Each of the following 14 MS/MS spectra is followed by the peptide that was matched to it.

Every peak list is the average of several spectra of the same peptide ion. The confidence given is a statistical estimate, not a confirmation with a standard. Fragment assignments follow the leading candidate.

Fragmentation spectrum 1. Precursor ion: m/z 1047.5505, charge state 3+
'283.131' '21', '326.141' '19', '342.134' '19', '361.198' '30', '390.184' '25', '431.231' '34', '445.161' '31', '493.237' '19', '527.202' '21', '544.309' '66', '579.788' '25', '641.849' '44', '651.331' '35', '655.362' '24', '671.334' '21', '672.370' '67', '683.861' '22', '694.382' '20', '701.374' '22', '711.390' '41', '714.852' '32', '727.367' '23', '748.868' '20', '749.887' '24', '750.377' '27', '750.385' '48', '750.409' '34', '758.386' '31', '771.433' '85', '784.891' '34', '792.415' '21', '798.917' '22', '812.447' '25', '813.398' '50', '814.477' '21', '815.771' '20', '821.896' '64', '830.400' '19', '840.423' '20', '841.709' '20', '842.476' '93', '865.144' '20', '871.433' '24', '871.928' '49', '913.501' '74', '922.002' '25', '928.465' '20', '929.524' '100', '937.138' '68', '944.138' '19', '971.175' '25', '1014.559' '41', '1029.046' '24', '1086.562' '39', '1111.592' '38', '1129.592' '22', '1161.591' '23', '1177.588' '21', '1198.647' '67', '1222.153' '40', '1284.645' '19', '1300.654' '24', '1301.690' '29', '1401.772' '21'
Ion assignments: y4 (431.231), y5 (544.309), y6 (672.370), y7 (771.433), y8 (842.476), y9 (913.501), y10 (1014.559), y13 (1300.654), y15^2+ (749.887), b7 (711.390), b8 (812.447), b11 (1198.647), y6-NH3 (655.362), y11-NH3 (1111.592), y13-H2O^2+ (641.849), b7-NH3 (694.382), int(PGQ) (283.131), y15^2+ 13C (750.377)
Interpretation: ITTPGQLTC[+57.0215]LINDSAGVVATNTAAVQLANAR
Reliability: high, 90%
Modified residues: carbamidomethylation on C9
Molecular formula: C132H226N40O46S
Order taken from the database: I1-L7, C9-I11, N12-G16, A19-N21, A28-R31

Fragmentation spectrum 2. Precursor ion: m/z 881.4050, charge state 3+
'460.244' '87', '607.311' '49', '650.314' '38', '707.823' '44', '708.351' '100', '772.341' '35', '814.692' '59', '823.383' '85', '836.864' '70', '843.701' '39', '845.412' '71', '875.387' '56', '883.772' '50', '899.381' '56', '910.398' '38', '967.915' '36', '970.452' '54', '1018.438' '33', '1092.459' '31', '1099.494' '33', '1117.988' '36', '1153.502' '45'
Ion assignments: y4 (460.244), y5 (607.311), y7 (823.383), y8 (970.452), y9 (1099.494), y15^2+ (899.381), y21^3+ (814.692), y22^3+ (843.701), b7 (708.351), b8 (845.412), b12^2+ (650.314), b13^2+ (707.823), b14^2+ (772.341), b15^2+ (836.864), b16^2+ (910.398), b17^2+ (967.915), b18^2+ (1018.438), p-H2O^3+ (875.387)
Interpretation: ISHAEAVHPDELDEEFDTFPTSR
Reliability: high, 90%
Modified residues: none
Molecular formula: C115H168N30O42
Order taken from the database: H3-V7, P9-L12, P20-R23

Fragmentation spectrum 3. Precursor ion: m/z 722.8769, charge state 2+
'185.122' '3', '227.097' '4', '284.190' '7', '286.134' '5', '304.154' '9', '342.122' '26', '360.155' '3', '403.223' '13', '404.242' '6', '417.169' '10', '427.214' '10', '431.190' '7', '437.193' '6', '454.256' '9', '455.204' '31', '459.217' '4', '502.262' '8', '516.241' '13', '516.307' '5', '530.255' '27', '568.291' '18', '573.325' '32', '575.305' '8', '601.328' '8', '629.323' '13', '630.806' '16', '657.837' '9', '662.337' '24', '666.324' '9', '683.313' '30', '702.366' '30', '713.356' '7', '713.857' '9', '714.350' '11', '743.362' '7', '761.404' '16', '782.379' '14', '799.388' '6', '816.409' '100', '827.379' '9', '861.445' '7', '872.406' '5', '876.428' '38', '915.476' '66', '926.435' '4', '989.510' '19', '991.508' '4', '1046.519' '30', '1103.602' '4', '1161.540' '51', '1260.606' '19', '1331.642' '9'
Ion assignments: y2 (304.154), y3 (403.223), y4 (516.307), y5 (573.325), y6 (702.366), y7 (816.409), y8 (915.476), y9 (1046.519), y10 (1161.540), y11 (1260.606), y11^2+ (630.806), y12 (1331.642), y12^2+ (666.324), b2 (185.122), b3 (284.190), b5 (530.255), b6 (629.323), b7 (743.362), b8 (872.406), y7-NH3 (799.388), a5 (502.262), a6 (601.328), p-H2O^2+ (713.857), p-NH3^2+ (714.350), int(AVD) (286.134), int(AVDM) (417.169)
Interpretation: IAVDMVNEGLVER
Reliability: very high, 99%
Modified residues: none
Molecular formula: C61H105N17O21S
Order taken from the database: E12-R13

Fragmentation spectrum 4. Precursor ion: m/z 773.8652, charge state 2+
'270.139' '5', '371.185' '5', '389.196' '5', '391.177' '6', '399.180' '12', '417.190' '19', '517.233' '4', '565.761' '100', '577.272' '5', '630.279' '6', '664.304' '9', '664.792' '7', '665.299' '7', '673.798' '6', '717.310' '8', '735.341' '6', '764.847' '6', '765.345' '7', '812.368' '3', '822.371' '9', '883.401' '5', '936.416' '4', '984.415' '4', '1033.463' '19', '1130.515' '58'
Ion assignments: y3 (391.177), y5 (577.272), y6 (664.304), y7 (735.341), y8 (822.371), y9 (936.416), y10 (1033.463), y10^2+ (517.233), y11 (1130.515), y11^2+ (565.761), y12^2+ (630.279), y13^2+ (673.798), y14^2+ (717.310), b4 (417.190), b8 (812.368), b9 (883.401), y13-H2O^2+ (664.792), b3-H2O (270.139), b4-H2O (399.180), a4 (389.196), p-H2O^2+ (764.847), p-NH3^2+ (765.345), y13-H2O^2+ 13C (665.299)
Interpretation: ISSEPPNSASSVEDK
Reliability: very high, 99%
Modified residues: none
Molecular formula: C63H103N17O28
Order taken from the database: S11-V12, E13-K15

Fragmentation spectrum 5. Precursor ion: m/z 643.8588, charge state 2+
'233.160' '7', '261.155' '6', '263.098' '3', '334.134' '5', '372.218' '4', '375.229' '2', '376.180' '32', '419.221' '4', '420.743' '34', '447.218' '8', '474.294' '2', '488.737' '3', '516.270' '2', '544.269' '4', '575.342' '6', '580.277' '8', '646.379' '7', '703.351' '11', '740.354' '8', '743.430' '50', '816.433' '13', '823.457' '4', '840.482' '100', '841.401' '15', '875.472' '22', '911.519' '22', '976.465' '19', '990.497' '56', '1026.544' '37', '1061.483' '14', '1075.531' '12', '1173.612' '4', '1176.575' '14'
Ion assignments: y3 (375.229), y4 (474.294), y5 (575.342), y6 (646.379), y7 (743.430), y7^2+ (372.218), y8 (840.482), y8^2+ (420.743), y9 (911.519), y10 (1026.544), y11 (1173.612), b2 (261.155), b3 (376.180), b4 (447.218), b5 (544.269), y8-NH3 (823.457), a2 (233.160), a4 (419.221), a5 (516.270), int(FD) (263.098), int(FDA) (334.134)
Interpretation: LFDAPPATVTVR
Reliability: very high, 99%
Modified residues: none
Molecular formula: C59H95N15O17
Order taken from the database: T10-R12

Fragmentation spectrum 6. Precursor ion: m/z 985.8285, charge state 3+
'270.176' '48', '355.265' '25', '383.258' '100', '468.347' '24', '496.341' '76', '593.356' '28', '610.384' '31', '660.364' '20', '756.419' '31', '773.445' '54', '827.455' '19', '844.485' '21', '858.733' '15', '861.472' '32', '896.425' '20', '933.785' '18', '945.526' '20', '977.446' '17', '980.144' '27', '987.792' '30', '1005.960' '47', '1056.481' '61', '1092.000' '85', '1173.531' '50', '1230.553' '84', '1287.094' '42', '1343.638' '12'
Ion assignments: y9 (861.472), y18^2+ (977.446), y19^2+ (1005.960), y20^2+ (1056.481), y21^2+ (1092.000), y22^2+ (1173.531), y23^2+ (1230.553), y24^2+ (1287.094), y25^2+ (1343.638), y26^3+ (933.785), b3 (270.176), b4 (383.258), b5 (496.341), b6 (610.384), b7 (773.445), b8 (844.485), b9 (945.526), b6-NH3 (593.356), b7-NH3 (756.419), b8-NH3 (827.455), a4 (355.265), a5 (468.347), p-NH3^3+ (980.144)
Interpretation: GVLLINYATGC[+57.0215]IFEYDAGHPLGSGVGFK
Reliability: high, 90%
Modified residues: carbamidomethylation on C11
Molecular formula: C136H203N33O39S
Order taken from the database: G1-V2, C11-H19, P20-K28

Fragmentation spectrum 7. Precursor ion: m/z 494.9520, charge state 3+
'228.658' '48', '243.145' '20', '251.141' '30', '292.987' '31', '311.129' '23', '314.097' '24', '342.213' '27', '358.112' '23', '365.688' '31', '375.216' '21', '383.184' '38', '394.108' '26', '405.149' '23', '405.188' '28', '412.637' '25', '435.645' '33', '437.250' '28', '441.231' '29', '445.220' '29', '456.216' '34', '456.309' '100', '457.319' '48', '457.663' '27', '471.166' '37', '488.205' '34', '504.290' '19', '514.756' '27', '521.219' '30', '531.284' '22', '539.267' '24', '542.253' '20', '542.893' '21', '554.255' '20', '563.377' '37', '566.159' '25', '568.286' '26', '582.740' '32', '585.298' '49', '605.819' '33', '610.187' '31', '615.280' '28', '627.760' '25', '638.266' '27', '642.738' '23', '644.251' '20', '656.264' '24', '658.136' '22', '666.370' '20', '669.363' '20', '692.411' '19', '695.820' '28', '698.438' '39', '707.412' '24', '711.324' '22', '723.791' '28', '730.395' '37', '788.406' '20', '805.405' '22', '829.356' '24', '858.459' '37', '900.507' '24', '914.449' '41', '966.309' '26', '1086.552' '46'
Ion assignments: y4 (456.309), y4^2+ (228.658), y6 (698.438), y8 (900.507), y10 (1086.552), b9 (914.449), y4 13C (457.319)
Interpretation: IIAVGESDEIPLVK
Reliability: high, 90%
Modified residues: none
Molecular formula: C67H115N15O22
Order taken from the database: I1-V4, G5-E6, S7-D8, P11-K14

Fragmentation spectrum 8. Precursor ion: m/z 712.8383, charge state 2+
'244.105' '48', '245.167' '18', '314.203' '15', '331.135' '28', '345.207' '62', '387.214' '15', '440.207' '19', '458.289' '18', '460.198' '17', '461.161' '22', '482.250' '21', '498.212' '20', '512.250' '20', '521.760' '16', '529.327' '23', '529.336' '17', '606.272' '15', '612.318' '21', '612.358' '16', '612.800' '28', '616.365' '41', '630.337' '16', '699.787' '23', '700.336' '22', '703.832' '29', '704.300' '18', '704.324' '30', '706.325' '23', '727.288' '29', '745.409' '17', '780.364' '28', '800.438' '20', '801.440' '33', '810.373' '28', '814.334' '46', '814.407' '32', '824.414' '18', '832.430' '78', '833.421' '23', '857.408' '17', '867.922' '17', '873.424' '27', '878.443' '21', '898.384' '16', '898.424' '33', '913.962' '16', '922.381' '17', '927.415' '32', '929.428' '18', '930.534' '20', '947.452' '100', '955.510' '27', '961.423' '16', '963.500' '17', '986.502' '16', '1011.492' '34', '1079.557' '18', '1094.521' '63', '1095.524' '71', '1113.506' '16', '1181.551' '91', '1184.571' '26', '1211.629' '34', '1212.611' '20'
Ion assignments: y3 (345.207), y4 (458.289), y5 (529.336), y6 (616.365), y7 (745.409), y8 (832.430), y9 (947.452), y10 (1094.521), y11 (1181.551), b2 (244.105), b3 (331.135), y8-H2O (814.407), y9-H2O (929.428), b4-H2O (460.198), p-H2O^2+ (703.832), p-NH3^2+ (704.324), y8 13C (833.421), y10 13C (1095.524)
Interpretation: GWSFDSESAITPK
Reliability: very high, 99%
Modified residues: none
Molecular formula: C64H93N15O22
Order taken from the database: G1-W2, T11-K13

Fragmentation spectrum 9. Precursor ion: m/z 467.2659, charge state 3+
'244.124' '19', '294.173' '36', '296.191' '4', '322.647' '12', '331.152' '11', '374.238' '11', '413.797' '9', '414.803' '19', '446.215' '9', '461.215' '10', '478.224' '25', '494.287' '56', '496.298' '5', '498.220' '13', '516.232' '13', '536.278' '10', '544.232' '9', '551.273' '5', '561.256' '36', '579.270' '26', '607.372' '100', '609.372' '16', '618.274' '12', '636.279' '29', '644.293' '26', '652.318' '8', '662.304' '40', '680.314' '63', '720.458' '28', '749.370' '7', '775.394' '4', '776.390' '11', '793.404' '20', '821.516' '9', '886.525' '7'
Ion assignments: y2 (294.173), y4 (494.287), y5 (607.372), y6 (720.458), y7 (821.516), b2 (244.124), b3 (331.152), b4 (478.224), b5 (579.270), b6 (680.314), b7 (793.404), b5-H2O (561.256), b6-H2O (662.304), b7-H2O (775.394), b7-NH3 (776.390), a5 (551.273), a6 (652.318)
Interpretation: KDSFTTIISIFK
Reliability: very high, 99%
Modified residues: none
Molecular formula: C66H106N14O19
Order taken from the database: K1-D2, S9-I10, F11-K12

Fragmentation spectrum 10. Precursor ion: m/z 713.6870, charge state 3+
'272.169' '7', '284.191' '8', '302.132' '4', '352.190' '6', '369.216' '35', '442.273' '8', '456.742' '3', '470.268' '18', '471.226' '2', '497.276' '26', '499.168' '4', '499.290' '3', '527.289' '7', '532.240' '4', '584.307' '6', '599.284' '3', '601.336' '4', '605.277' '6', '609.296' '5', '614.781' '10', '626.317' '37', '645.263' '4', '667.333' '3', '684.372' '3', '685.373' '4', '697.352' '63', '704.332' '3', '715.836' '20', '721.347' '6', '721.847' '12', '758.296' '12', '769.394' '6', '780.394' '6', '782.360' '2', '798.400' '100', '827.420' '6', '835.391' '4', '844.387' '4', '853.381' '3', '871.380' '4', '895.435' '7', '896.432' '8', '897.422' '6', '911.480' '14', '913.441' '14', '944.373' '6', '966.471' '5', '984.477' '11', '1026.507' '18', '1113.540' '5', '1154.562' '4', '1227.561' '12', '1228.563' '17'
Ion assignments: y2 (272.169), y3 (369.216), y4 (497.276), y5 (626.317), y6 (697.352), y7 (798.400), y8 (911.480), y9 (1026.507), y17^2+ (835.391), b3 (284.191), b4 (470.268), b5 (527.289), b6 (584.307), b8 (769.394), b10 (913.441), b11 (984.477), b13 (1228.563), y3-NH3 (352.190), y5-NH3 (609.296), y7-H2O (780.394), y11-NH3^2+ (605.277), b10-H2O (895.435), b11-H2O (966.471), a4 (442.273), a5 (499.290), int(TAE) (302.132), b10-H2O 13C (896.432), b10-H2O 13C2 (897.422)
Interpretation: IGLWGGQGGSAQ[+0.9840]DITAEQPPR
Reliability: very high, 98%
Modified residues: deamidation on Q12
Molecular formula: C92H143N27O32
Order taken from the database: I1-L3, Q7-G8, G9-S10, P20-R21

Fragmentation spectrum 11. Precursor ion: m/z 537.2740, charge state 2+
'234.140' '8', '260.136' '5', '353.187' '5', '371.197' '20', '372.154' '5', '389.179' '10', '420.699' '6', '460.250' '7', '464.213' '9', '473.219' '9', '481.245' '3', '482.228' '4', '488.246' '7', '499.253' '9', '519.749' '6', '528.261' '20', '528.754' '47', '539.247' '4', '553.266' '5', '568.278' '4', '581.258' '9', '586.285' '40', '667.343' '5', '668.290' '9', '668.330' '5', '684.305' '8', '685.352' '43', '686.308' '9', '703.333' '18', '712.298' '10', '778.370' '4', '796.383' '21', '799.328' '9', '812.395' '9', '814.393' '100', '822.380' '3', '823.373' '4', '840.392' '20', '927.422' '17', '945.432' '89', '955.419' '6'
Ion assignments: y2 (234.140), y3 (371.197), y4 (499.253), y5 (586.285), y6 (685.352), y7 (814.393), y8 (945.432), y8^2+ (473.219), b2 (260.136), b3 (389.179), b4 (488.246), b6 (703.333), b7 (840.392), b7^2+ (420.699), b8 (927.422), b8^2+ (464.213), y3-H2O (353.187), y4-H2O (481.245), y4-NH3 (482.228), y5-H2O (568.278), y6-H2O (667.343), y6-NH3 (668.330), y7-H2O (796.383), b3-NH3 (372.154), b6-NH3 (686.308), b7-H2O (822.380), a4 (460.250), a7 (812.395), p-H2O^2+ (528.261), p-NH3^2+ (528.754)
Interpretation: KMEVSQHSK
Reliability: very high, 99%
Modified residues: none
Molecular formula: C44H76N14O15S
Order taken from the database: none

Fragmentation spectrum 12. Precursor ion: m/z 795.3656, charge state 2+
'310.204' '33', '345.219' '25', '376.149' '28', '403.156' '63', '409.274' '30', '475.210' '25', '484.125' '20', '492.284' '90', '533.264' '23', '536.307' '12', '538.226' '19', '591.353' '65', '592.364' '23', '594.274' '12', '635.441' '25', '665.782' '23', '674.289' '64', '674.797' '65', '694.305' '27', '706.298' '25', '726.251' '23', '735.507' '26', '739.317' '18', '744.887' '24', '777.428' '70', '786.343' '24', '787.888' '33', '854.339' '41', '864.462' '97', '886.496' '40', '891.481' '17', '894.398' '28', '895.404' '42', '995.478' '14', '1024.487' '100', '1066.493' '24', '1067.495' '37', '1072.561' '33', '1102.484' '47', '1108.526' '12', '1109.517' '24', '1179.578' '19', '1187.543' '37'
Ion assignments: y3 (345.219), y4 (492.284), y5 (591.353), y6 (777.428), y7 (864.462), y8 (1024.487), y9 (1187.543), y9^2+ (594.274), y10^2+ (674.289), b3 (403.156), b5 (726.251), y10-NH3^2+ (665.782), p-H2O^2+ (786.343), int(C[+57.0215]YC[+57.0215]) (484.125), y5 13C (592.364), y10^2+ 13C (674.797)
Interpretation: IEC[+57.0215]YC[+57.0215]SWVFVAR
Reliability: very high, 99%
Modified residues: carbamidomethylation on C3 and carbamidomethylation on C5
Molecular formula: C72H104N18O19S2
Order taken from the database: I1-E2, V10-R12

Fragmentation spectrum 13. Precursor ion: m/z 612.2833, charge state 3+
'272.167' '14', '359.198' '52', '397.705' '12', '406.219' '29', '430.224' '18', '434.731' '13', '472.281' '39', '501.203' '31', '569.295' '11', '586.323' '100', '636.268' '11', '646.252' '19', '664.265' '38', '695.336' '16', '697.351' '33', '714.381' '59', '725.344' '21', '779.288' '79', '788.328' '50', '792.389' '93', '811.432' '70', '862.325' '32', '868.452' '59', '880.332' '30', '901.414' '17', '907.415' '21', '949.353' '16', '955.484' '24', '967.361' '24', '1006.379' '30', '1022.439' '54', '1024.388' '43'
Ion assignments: y2 (272.167), y3 (359.198), y4 (472.281), y5 (586.323), y6 (714.381), y7 (811.432), y7^2+ (406.219), y8 (868.452), y8^2+ (434.731), y9 (955.484), b4 (501.203), b5 (664.265), b6 (779.288), b7 (880.332), b8 (967.361), b9 (1024.388), y5-NH3 (569.295), y6-NH3 (697.351), y7-NH3^2+ (397.705), b5-H2O (646.252), b7-H2O (862.325), b8-H2O (949.353), b9-H2O (1006.379), a5 (636.268)
Interpretation: HFDTYDTSGPQNISPR
Reliability: very high, 99%
Modified residues: none
Molecular formula: C79H115N23O28
Order taken from the database: H1-T4, P15-R16

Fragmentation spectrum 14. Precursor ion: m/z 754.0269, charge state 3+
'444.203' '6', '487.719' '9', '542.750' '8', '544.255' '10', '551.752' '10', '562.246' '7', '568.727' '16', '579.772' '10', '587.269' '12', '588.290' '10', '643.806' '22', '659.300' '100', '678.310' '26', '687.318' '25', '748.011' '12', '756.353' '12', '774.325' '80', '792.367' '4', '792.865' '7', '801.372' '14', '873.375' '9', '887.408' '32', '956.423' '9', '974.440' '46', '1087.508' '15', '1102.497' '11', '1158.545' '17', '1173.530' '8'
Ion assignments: y5 (562.246), y6 (659.300), y7 (774.325), y8 (887.408), y8^2+ (444.203), y10 (1102.497), y10^2+ (551.752), y11 (1173.530), y11^2+ (587.269), b7 (873.375), b8^2+ (487.719), b9 (1087.508), b9^2+ (544.255), b10 (1158.545), b10^2+ (579.772), b11^2+ (643.806), b12^2+ (687.318), b14^2+ (801.372), y10-H2O^2+ (542.750), b8-H2O (956.423), b12-H2O^2+ (678.310), b14-H2O^2+ (792.367), b14-NH3^2+ (792.865), p-H2O^3+ (748.011)
Interpretation: ILC[+57.0215]EHGYTLAQSLDPNSEGR
Reliability: high, 90%
Modified residues: carbamidomethylation on C3
Molecular formula: C95H150N28O34S
Order taken from the database: I1-Y7, N16-R20

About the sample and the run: The specimen is from Zea mays. Fragmentation: CID.